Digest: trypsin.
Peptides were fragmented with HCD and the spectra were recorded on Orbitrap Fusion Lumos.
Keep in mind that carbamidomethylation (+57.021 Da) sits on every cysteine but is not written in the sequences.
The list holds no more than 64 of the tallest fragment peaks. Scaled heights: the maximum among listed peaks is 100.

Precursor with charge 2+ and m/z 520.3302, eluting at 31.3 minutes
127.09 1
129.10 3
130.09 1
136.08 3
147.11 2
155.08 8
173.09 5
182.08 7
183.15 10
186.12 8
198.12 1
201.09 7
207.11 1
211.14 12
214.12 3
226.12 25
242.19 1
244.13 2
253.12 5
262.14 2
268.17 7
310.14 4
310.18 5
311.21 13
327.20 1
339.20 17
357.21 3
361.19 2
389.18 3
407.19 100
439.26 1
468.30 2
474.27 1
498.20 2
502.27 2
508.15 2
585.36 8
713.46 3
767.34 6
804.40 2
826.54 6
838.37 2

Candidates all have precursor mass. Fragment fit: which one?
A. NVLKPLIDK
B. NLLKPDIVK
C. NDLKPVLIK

(A)
Totals of matched b and y ions: 7 for A, 1 for B and 1 for C.

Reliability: 99%
Assigned peaks: y(1)-H2O 129.10, y(1)-NH3 130.09, y(1) 147.11, a(2) 186.12, b(2) 214.12, y(2)-H2O 244.13, y(2) 262.14, b(5)-NH3++ 268.17, b(3)-NH3 310.18, b(3) 327.20, y(3)-H2O 357.21, y(5) 585.36, y(6) 713.46, y(7) 826.54